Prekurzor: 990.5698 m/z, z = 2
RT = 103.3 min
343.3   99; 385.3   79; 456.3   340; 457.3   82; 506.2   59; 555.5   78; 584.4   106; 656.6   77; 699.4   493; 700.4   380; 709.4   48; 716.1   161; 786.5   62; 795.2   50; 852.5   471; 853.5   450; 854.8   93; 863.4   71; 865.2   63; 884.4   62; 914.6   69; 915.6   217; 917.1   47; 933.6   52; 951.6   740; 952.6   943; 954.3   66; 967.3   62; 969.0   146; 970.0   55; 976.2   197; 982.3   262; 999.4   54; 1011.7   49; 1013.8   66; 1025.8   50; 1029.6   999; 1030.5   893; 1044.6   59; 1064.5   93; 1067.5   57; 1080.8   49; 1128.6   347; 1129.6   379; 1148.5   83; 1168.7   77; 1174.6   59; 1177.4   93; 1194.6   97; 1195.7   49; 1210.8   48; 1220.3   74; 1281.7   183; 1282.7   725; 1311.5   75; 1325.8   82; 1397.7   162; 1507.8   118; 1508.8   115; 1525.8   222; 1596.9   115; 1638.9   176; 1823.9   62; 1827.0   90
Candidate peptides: {"[TMT6plex]-LLQDSQDVPVTVAPLR": "99%"}
PTMs: a TMT 6/10/11-plex tag on the N-terminus
Molecular formula: C85[13C]4H151N22[15N]O27
Calculated mass: 1979.1254 Da
Precursor mass error: -0.2 ppm
Cleavages seen: 10 of 15
Source protein: ALS2 C-terminal-like protein (ALS2CL, Q60I27)
Residues: 232-247
Organism: Homo sapiens
Residues whose order the peaks leave open: L2-Q3, P9-V10, V12-A13, P14-R16
Peak identities: b(1) at 343.3, y(3) at 385.3, y(4) or b(2) at 456.3, y(5) at 555.5, b(3) at 584.4, y(6) at 656.6, b(4) at 699.4, b(5) at 786.5, y(8) at 852.5, b(6) at 914.6, y(9)-H2O at 933.6, y(9) at 951.6, b(7) at 1029.6, b(8) at 1128.6, y(11) at 1194.6, y(11) isotope at 1195.7, y(12) at 1281.7, a(11) at 1397.7, b(12)-NH3 at 1507.8, b(12)-NH3 isotope at 1508.8

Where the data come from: Sampled organism(s): Homo sapiens. Recorded for this sample: fraction: 5. Cleaved with trypsin. MS2 spectra: CID, acquired on Orbitrap Fusion Lumos. The fragment scans are low resolution (about ±0.5 m/z).